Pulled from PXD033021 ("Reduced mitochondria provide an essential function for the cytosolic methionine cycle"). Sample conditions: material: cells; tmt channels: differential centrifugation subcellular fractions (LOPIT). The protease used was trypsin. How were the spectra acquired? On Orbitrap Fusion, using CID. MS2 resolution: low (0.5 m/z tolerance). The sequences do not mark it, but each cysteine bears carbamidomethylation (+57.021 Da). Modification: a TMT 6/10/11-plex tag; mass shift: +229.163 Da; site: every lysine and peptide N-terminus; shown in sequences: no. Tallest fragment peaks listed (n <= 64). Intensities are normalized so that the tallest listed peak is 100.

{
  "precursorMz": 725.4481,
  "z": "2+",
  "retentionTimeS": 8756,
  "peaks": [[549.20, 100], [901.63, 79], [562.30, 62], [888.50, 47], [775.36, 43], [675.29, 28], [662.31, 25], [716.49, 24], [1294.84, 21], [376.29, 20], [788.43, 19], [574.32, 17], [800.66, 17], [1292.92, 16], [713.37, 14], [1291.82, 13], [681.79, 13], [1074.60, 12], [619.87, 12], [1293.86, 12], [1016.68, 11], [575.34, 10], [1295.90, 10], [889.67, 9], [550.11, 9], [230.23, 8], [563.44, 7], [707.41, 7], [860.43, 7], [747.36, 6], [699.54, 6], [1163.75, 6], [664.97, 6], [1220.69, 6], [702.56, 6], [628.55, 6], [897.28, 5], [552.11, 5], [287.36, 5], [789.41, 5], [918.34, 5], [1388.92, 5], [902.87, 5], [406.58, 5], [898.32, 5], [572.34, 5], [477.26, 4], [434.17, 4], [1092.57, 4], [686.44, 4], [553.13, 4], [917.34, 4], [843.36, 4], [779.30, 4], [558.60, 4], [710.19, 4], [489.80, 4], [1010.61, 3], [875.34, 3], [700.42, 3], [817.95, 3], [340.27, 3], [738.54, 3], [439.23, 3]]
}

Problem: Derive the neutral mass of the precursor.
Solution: Using (m/z − 1.00728) × 2, the mass is 1448.882 Da.

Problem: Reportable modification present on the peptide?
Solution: Nope.

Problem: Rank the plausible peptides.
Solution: GFDLLIWK
Confidence: almost certain, 99%
Runners-up: -

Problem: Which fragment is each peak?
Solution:
| m/z | ion |
|---|---|
| 549.20 | b3+ |
| 901.63 | y5+ |
| 562.30 | y2+ |
| 888.50 | b6+ |
| 775.36 | b5+ |
| 675.29 | y3+ |
| 662.31 | b4+ |
| 716.49 | precursor-H2O++ |
| 376.29 | y1+ |
| 788.43 | y4+ |
| 1074.60 | b7+ |
| 1016.68 | y6+ |
| 889.67 | b6+ isotope |
| 550.11 | b3+ isotope |
| 563.44 | y2+ isotope |
| 747.36 | a5+ |
| 1163.75 | y7+ |
| 789.41 | y4+ isotope |
| 434.17 | b2+ |

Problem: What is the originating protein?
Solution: Ubiquitin-like domain-containing protein (PAPYR_3187, A0ABQ8UMZ7), residues 227 to 234 (shared; other genes: 1).

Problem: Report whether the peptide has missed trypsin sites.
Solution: No missed sites.

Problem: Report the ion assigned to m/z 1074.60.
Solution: Identity of m/z 1074.60: b7+ - the first 7 residues (GFDLLIW), charge 1+.

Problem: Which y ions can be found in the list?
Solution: y1, y2, y3, y4, y5, y6 and y7.